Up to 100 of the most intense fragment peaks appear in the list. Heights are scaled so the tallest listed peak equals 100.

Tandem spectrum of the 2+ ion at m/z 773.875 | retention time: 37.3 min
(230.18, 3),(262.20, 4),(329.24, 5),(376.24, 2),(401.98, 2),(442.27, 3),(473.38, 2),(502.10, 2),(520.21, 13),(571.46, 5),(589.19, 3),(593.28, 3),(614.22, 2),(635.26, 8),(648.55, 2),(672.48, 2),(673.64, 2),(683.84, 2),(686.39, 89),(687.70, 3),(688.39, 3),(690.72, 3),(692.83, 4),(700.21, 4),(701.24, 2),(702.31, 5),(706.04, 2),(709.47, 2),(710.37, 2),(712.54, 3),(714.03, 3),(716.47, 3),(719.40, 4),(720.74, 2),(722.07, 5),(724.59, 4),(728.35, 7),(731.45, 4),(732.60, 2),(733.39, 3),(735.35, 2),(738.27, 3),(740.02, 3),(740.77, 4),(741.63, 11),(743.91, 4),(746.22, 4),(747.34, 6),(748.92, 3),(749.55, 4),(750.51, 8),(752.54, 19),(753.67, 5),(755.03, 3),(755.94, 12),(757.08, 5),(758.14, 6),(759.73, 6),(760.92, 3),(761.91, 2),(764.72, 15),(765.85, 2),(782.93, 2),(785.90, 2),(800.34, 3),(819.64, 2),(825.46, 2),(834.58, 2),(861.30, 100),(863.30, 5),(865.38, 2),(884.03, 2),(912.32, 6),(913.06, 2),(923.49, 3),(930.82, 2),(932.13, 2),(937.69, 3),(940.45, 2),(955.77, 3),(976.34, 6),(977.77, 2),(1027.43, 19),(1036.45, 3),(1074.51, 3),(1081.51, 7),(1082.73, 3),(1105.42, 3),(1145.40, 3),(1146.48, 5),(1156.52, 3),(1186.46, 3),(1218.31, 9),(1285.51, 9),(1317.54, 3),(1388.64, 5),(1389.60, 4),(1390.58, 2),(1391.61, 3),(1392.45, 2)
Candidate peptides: {"(+229.16)-VIEDPEDEESR": "very strong, 99%"}
Matched intensity: 50% | From protein: tRNA (guanine(37)-N1)-methyltransferase (TRMT5, A0A8D1L2Z0) | Protein positions: 131-141 | Taxon: Sus scrofa | Observed mass: 1545.735 Da | Order taken from the database: P5-E6, S10-R11
Ions assigned: y7 at 861.30; b4 at 686.39; b7 at 1027.43; precursor-H2O^2 at 764.72; y4 at 520.21; b9 at 1285.51; y10 at 1218.31; y5 at 635.26; y8 at 976.34; y6-NH3 at 747.34; b3 at 571.46; b1 at 329.24; y6-H2O at 746.22; y2 at 262.20; b8 at 1156.52; y9 at 1105.42; b2 at 442.27

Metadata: Sample origin: Sus scrofa domesticus. Lung proteins extracted by boiling in SDS/NP-40 lysis buffer, BCA and in-gel quantitation, TMT 11-plex labelling, peptide fractionation, Orbitrap LC-MS with MS2, SPS-MS3 or RTS-MS3 acquisition. Sample conditions: material: lung tissue; tmt mix: control and hydrogen sulfide inhalation lung samples; fraction: fraction 4. The peptides result from digestion with trypsin. Spectra from Orbitrap Fusion Lumos, fragmentation method CID. Fragments were measured at unit resolution, so match them within 0.5 m/z.